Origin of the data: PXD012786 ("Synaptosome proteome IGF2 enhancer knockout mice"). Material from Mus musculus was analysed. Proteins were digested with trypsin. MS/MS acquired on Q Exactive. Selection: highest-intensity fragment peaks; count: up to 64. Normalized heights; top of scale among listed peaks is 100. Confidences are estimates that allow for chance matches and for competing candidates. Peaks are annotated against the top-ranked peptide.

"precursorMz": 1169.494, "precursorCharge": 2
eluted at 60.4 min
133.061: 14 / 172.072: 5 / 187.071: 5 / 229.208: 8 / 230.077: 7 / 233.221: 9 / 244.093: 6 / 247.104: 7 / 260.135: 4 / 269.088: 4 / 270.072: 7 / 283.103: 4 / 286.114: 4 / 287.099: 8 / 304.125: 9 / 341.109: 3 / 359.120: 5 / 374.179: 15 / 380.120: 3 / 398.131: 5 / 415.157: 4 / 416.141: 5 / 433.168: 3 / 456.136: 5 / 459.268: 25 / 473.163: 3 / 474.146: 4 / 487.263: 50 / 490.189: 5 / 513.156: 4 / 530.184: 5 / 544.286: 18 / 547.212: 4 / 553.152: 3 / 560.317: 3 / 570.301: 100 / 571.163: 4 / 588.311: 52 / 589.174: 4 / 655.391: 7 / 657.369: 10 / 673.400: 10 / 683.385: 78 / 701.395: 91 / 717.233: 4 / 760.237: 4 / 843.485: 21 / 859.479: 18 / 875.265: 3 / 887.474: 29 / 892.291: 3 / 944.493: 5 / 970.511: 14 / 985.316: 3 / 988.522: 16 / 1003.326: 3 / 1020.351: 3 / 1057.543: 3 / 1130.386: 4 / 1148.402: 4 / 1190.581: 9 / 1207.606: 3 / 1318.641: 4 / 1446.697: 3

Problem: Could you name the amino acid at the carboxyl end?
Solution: N, that is, asparagine.

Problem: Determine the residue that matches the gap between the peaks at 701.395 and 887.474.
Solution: A difference of 186.079 is observed; it matches tryptophan (W), residue mass 186.079.

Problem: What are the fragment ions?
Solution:
133.06  y1 +N
247.10  y2 +N
304.13  y3 +G
433.17  y4 +E
490.19  y5 +G
547.21  y6 +G
892.29  y9 +DDD
1020.35  y10 +Q
1148.40  y11 +Q
260.14  b1 +(itraq4)-D
374.18  b2 +N
487.26  b3 +L
588.31  b4 +T
701.40  b5 +L
887.47  b6 +W
988.52  b7 +T
1190.58  b9 +SD
1318.64  b10 +Q
1446.70  b11 +Q
230.08  y2-NH3
286.11  y3-H2O
287.10  y3-NH3
415.16  y4-H2O
416.14  y4-NH3
473.16  y5-NH3
530.18  y6-NH3
760.24  y8-NH3
875.27  y9-NH3
1003.33  y10-NH3
570.30  b4-H2O
683.39  b5-H2O
970.51  b7-H2O
1057.54  b8-H2O
459.27  a3
560.32  a4
673.40  a5
859.48  a6
172.07  int(GN)
187.07  int(GE)
244.09  int(DQ)
359.12  int(QDD)
474.15  int(QDDD)

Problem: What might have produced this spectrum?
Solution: {"(itraq4)-DNLTLWTSDQQDDDGGEGNN": "near certain"}

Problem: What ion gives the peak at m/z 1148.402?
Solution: Identity of m/z 1148.402: y11 - the last 11 residues (QQDDDGGEGNN), charge 1+.

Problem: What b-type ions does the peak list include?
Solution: b1, b2, b3, b4, b5, b6, b7, b9, b10 and b11.

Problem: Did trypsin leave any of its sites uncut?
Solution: There are none.